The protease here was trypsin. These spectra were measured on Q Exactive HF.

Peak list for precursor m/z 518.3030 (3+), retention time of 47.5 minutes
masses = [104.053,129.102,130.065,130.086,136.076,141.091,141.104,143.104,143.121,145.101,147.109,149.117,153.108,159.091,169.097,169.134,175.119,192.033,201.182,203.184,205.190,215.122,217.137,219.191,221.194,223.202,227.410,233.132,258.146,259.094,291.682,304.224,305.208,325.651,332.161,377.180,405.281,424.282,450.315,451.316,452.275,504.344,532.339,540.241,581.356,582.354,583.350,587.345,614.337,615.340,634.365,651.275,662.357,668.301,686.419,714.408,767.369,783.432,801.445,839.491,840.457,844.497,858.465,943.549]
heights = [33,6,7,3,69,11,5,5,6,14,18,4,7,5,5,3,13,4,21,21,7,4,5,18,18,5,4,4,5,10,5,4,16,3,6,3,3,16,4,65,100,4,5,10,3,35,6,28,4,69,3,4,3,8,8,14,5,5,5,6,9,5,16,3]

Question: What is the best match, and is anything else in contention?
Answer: {"(itraq8)-FYVSGLMK(itraq8)": "99%"}

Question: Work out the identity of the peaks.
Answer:
104.053 M immonium
136.076 Y immonium
258.146 int. SGL
291.682 y2++
305.208 whole tag
424.282 a1
451.316 y1
452.275 b1
582.354 y2
587.345 a2
615.340 b2
686.419 a3
714.408 b3
783.432 b4-H2O
801.445 b4
839.491 y5
840.457 b5-H2O
858.465 b5

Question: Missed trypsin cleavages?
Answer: None.